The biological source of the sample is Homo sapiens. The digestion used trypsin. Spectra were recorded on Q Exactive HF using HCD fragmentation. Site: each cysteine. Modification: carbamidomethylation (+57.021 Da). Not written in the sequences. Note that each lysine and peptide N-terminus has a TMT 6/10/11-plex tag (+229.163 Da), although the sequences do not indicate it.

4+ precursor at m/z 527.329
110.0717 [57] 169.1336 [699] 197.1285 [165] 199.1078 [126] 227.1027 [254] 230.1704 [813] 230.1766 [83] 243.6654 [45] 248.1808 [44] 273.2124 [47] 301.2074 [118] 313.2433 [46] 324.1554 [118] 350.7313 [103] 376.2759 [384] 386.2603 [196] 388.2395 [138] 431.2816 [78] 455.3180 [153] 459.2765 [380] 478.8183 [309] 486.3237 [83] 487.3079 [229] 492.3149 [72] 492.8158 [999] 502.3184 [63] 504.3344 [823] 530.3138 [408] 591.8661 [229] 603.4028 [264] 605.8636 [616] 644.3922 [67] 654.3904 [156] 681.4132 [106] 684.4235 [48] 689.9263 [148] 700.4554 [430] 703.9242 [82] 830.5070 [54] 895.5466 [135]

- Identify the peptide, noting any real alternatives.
  ASAAPKPEPVPVQK
Match confidence: firm, 99%

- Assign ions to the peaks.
  int(PV-CO) at 169.1336, int(PV) at 197.1285, int(PE-CO) at 199.1078, int(PE) at 227.1027, cleaved tag at 230.1704, a1 at 273.2124, b1 at 301.2074, int(PEP) at 324.1554, y4²⁺ at 350.7313, y1 at 376.2759, b2 at 388.2395, a3 at 431.2816, int(PK) at 455.3180, b3 at 459.2765, y2-H2O at 486.3237, y2-NH3 at 487.3079, b6²⁺ at 492.8158, a4 at 502.3184, y2 at 504.3344, b4 at 530.3138, y3 at 603.4028, b8²⁺ at 605.8636, b9²⁺ at 654.3904, int(PKPE) at 681.4132, y4 at 700.4554, b10²⁺ at 703.9242

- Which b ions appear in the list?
  b1, b2, b3, b4, b6, b8, b9 and b10.